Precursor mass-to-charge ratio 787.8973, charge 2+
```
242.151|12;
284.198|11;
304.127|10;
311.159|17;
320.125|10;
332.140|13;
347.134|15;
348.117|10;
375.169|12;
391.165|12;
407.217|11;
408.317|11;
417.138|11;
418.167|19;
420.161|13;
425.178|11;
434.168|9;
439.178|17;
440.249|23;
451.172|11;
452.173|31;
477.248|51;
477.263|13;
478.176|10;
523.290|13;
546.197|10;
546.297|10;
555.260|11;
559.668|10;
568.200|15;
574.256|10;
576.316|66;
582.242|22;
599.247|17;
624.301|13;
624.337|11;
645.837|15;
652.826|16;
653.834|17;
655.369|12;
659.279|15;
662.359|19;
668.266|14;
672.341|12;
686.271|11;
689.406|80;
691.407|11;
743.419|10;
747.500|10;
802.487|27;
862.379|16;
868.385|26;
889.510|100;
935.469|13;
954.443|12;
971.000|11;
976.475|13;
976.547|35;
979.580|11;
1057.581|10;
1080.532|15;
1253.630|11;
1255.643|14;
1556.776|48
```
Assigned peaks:
  477.25 y5
  576.32 y6
  689.41 y7
  802.49 y8
  889.51 y9
  976.55 y10
  599.25 b5
  686.27 b6
  304.13 b3-18
  418.17 b4-18
  668.27 b6-18
  868.39 b8-18
  1080.53 b10-18
  284.20 int. IVA
  452.17 int. SSNY
Top candidate: FSSNYSSLIVAMGAK (0.90)
Mods: none
Chemical formula: C70H111N17O22S
Calculated monoisotopic mass: 1573.7810 Da
Intensity explained: 44%
Bonds covered: 6 of 14
From protein: Phosphonates-binding protein (CCNA_00367, A0A0H3C4D8)
Peptide ends: one end was not made by the enzyme
Residues whose order the peaks leave open: F1-Y5, A11-K15

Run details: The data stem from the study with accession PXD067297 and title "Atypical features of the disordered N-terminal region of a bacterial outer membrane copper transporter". The sample material stems from Caulobacter vibrioides NA1000. Sample conditions: strain: NA1000; medium: PYE. The protein sample was treated with trypsin for digestion. Run on timsTOF Pro.